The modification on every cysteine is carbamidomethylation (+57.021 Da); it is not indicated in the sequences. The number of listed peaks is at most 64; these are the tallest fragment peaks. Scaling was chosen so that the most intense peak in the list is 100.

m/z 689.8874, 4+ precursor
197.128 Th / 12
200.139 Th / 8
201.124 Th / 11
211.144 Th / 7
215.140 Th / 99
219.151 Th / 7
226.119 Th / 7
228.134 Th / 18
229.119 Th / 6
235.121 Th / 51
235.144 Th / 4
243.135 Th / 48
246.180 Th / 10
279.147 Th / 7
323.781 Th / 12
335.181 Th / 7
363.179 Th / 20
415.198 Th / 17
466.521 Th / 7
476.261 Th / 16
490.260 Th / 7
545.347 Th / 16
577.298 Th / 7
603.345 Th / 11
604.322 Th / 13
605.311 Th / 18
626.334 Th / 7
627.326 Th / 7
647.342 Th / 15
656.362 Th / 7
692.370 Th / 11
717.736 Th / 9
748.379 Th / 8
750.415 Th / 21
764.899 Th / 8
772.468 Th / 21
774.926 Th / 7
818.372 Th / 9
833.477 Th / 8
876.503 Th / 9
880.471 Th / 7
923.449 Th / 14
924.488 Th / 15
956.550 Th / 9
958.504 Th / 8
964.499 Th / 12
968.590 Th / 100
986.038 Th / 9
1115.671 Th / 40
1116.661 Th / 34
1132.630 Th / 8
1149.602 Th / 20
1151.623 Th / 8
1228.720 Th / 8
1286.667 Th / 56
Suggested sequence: LEPHQIQGLDFIHIFPVVQWLVK
Match probability: 90%
Mods: none; Theoretical neutral mass: 2755.5214 Da; Organism: Danio rerio; Observed mass: 2755.520 Da; Order taken from the database: L1-E2, P3-Q5, I6-H13, P16-V17, V18-Q19, W20-L21, V22-K23
Labelled peaks:
215.14 → a2+
243.14 → b2+
246.18 → y2+
363.18 → int PHQ
476.26 → int PHQI
545.35 → y4+
604.32 → int PHQIQ
605.31 → b5+
764.90 → b13++
772.47 → y6+
968.59 → y8+
1115.67 → y9+

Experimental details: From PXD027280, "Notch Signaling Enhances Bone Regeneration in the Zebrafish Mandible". The sample derives from Danio rerio. Conditions of this sample: material: regenerating mandible tissue. The digestion used trypsin. Instrument for these spectra: Q Exactive HF. Fragment m/z values are singly charged equivalents where a charge could be assigned, and as recorded otherwise.